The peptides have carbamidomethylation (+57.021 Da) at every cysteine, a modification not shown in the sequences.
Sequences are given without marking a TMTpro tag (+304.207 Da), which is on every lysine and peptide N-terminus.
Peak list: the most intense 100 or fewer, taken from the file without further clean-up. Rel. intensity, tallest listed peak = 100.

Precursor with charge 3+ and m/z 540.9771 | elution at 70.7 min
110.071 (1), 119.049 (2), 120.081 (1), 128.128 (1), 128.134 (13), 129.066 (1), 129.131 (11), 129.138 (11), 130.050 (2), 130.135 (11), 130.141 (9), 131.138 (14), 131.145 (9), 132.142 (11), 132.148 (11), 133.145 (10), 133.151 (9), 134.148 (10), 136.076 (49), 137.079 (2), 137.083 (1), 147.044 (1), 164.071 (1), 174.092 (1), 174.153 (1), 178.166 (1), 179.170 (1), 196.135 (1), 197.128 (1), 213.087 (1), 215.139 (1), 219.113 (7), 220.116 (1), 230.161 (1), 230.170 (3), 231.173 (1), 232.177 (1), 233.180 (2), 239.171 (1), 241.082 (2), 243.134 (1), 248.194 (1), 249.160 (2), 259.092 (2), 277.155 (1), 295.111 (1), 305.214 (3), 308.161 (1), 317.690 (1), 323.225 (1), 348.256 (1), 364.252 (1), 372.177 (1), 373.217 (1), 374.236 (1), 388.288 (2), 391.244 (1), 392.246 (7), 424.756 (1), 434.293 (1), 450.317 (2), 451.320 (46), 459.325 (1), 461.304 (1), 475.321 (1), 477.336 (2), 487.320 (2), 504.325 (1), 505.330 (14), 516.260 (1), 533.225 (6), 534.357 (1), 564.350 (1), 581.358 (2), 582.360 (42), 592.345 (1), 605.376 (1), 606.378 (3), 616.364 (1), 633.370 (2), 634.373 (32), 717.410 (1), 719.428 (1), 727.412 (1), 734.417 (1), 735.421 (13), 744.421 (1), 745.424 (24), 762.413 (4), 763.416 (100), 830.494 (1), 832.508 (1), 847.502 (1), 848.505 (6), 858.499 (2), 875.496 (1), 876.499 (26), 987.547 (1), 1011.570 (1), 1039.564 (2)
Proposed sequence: SLEEIYMK
Conf.: almost certain, 99%
Modifications: only the fixed ones
Bonds covered: 7 of 7
Taxon: Rattus norvegicus
Observed mass: 1619.909 Da
Order not shown by the fragments: none
Marked peaks: tag reporter at 128.13; tag reporter at 128.13; tag reporter at 129.13; tag reporter at 129.14; tag reporter at 130.14; tag reporter at 130.14; tag reporter at 131.14; tag reporter at 131.15; tag reporter at 132.14; tag reporter at 132.15; tag reporter at 133.15; tag reporter at 133.15; tag reporter at 134.15; imm(Y) at 136.08; imm(Y) 13C at 137.08; internal-LE-CO at 215.14; internal-EE-H2O at 241.08; internal-LE at 243.13; internal-IY-CO at 249.16; internal-EE at 259.09; internal-IY at 277.16; internal-YM at 295.11; cleaved tag at 305.21; a1 at 364.25; internal-LEE at 372.18; y3^2 at 373.22; b1 at 392.25; y1-NH3 at 434.29; y1 at 451.32; a2 at 477.34; b2-H2O at 487.32; b2 at 505.33; y2-H2O at 564.35; y2 at 582.36; a3 at 606.38; b3-H2O at 616.36; b3 at 634.37; y3-H2O at 727.41; a4 at 735.42; y3 at 745.42; b4 at 763.42; a5 at 848.51; b5 at 876.50; y5 at 987.55; a6 at 1011.57; b6 at 1039.56

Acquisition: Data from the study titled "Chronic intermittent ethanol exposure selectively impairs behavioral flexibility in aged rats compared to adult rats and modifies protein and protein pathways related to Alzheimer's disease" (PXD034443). Origin (species): Rattus norvegicus. The proteins had been digested by trypsin. Instrument of acquisition: Q Exactive HF.